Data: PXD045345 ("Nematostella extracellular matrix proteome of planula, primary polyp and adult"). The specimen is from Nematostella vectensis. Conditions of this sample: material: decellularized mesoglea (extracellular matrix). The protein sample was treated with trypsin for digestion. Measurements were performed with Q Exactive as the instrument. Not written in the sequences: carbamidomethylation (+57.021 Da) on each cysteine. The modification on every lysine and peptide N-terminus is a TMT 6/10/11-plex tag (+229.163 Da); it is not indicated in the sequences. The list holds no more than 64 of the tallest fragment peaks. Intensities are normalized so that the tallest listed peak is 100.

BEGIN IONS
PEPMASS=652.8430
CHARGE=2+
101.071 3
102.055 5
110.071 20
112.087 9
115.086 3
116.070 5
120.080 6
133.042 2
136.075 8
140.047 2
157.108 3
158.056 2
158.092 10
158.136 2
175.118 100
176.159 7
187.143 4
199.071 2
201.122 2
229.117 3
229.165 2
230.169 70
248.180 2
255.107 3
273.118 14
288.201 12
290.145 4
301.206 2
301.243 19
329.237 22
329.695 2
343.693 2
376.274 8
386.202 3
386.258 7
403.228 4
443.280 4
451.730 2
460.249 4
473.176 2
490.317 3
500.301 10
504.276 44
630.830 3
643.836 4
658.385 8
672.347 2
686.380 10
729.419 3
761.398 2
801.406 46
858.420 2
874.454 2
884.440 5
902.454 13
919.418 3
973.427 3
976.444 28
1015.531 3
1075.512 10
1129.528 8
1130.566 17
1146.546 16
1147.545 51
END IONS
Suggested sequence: VGGGWDTLDR [0.99]
Monoisotopic mass: 1303.6724 Da
Precursor error: -0.7 ppm
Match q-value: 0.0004
Residues the ladder does not order: none
What each peak is: {"Imm-R-NH3": 112.087, "y1-H2O": 157.108, "y1-NH3": 158.092, "y1": 175.118, "internal LD-CO": 201.122, "internal LD": 229.117, "cleaved tag": 230.169, "y2-NH3": 273.118, "y2": 290.145, "a1": 301.243, "b1": 329.237, "y3-NH3": 386.202, "b2": 386.258, "y3": 403.228, "b3": 443.280, "b4": 500.301, "y4": 504.276, "prec-H2O(2+)": 643.836, "a5": 658.385, "b5": 686.380, "b6": 801.406, "a7": 874.454, "b7-H2O": 884.440, "b7": 902.454, "y8": 919.418, "y9": 976.444, "b8": 1015.531, "b9": 1130.566}